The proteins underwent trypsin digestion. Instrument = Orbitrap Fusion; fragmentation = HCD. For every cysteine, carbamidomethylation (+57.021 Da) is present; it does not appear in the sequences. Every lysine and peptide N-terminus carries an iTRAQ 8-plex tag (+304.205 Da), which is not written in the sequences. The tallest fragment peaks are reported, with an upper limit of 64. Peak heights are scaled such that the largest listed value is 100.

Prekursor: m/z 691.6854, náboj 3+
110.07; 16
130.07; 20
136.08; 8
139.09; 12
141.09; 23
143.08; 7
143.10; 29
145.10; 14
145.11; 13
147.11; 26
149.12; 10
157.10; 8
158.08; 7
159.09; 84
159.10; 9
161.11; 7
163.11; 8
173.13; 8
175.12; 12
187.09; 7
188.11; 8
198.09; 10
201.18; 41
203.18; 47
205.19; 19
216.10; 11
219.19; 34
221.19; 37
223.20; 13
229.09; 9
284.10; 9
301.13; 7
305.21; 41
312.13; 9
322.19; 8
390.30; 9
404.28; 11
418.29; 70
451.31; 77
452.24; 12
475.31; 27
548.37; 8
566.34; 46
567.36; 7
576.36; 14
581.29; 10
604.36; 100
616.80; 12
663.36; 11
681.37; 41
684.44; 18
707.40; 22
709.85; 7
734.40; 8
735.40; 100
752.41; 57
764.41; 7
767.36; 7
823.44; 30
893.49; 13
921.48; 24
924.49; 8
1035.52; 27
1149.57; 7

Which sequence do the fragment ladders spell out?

The precursor is at m/z 691.6854, its charge is 3+, and its neutral mass is 2072.034 Da.

Stepping through the y ions from the C-terminus, beginning from water plus a proton (19.018):
y1 451.31: +432.29 = K(+304.21)
y2 566.34: +115.03 = D
y3 681.37: +115.03 = D
y4 752.41: +71.04 = A
y5 823.44: +71.03 = A
y6 924.49: +101.05 = T
Subtracting the last y ion from MH+: 1148.55 = an unread stretch

b ladder from the N-terminus, baseline proton = 1.007:
b1 418.29: +417.28 = L/I with the terminal +304.21
b2 475.31: +57.02 = G
b3 604.36: +129.05 = E
b4 735.40: +131.04 = M
b5 921.48: +186.08 = W
b6 1035.52: +114.04 = N
b7 1149.57: +114.05 = N

The match is the peptide LGEMWNNTAADDK. Its calculated mass is 2072.046 Da. These steps cannot tell L from I.

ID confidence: 99%
Peak identities: y1 (451.31) | y2 (566.34) | y3 (681.37) | y4 (752.41) | y5 (823.44) | y6 (924.49) | b1 (418.29) | b2 (475.31) | b3 (604.36) | b4 (735.40) | b5 (921.48) | b6 (1035.52) | b7 (1149.57) | y3-H2O (663.36) | y4-H2O (734.40) | a1 (390.30) | a3 (576.36) | a4 (707.40) | a5 (893.49) | int. AA (143.08) | int. NT-H2O (198.09) | int. NT (216.10) | int. NN (229.09) | int. WN (301.13) | immonium W (159.09)